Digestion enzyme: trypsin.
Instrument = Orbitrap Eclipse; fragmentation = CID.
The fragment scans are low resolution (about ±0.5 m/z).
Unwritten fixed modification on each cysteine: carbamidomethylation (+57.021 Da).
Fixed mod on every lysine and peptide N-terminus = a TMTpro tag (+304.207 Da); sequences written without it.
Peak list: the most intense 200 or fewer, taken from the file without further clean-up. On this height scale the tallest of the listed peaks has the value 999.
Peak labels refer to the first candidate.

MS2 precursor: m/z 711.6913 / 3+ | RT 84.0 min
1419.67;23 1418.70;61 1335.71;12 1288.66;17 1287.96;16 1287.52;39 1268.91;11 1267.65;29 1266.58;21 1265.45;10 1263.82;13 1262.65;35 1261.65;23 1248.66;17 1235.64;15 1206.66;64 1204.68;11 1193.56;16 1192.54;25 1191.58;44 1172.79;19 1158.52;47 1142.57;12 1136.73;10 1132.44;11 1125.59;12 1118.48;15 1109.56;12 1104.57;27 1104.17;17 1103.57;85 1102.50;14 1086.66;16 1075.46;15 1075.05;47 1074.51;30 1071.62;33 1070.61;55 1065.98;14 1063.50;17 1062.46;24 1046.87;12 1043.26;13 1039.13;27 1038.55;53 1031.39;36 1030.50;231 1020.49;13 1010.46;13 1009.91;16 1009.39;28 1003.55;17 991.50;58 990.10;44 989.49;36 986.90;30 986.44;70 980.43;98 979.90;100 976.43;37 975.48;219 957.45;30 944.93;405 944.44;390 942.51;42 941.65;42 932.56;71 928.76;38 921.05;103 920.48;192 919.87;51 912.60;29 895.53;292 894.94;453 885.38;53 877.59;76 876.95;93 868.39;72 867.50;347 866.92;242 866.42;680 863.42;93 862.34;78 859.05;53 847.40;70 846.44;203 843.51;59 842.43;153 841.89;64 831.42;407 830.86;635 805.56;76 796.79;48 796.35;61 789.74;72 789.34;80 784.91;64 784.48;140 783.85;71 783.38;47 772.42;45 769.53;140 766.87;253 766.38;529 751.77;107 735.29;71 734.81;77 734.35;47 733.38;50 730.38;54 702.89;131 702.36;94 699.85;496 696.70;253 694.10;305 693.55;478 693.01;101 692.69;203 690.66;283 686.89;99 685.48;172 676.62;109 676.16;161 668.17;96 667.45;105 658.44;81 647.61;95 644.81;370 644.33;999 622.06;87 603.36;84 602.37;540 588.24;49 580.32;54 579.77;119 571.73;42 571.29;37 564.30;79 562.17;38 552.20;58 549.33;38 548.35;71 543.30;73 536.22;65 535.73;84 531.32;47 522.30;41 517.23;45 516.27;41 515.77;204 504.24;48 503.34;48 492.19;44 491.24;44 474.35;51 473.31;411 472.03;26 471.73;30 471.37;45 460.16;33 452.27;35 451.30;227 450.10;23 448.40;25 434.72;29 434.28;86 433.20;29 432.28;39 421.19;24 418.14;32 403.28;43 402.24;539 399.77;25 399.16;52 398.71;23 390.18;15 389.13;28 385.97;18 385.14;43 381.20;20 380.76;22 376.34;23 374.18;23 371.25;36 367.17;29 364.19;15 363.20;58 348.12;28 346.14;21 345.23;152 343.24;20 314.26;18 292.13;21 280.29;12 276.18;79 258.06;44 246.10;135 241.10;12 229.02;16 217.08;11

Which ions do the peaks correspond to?
y2 +AR 246.10
y3 +V 345.23
y4 +G 402.24
y5 +A 473.31
y6 +E 602.37
y8 +ML 846.44
y9 +E 975.48
y10 +Q 1103.57
y11 +Y 1266.58
b3 +QAY 667.45
b4 +E 796.35
b5++ +A 434.28
b6 +Y 1030.50
b6++ 515.77
b7 +Q 1158.52
b7++ 579.77
b8++ +E 644.33
b9 +M 1418.70
b10++ +L 766.38
b11++ +E 830.86
b12++ +A 866.42
b13++ +G 894.94
b14++ +V 944.93
b15++ +A 979.90
y4 M+1 403.28
y5 M+1 474.35
y6 M+1 603.36
y8 M+1 847.40
y9 M+1 976.43
b6 M+1 1031.39
b9 M+1 1419.67

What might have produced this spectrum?
QAYEAYQEMLEAGVAR [confident, 99%]

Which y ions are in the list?
y2, y3, y4, y5, y6, y8, y9, y10 and y11.

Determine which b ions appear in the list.
b3, b4, b5, b6, b7, b8, b9, b10, b11, b12, b13, b14 and b15.

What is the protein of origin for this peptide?
Flavin-dependent thymidylate synthase (thyX, A0A291QGQ0), residues 154 to 169.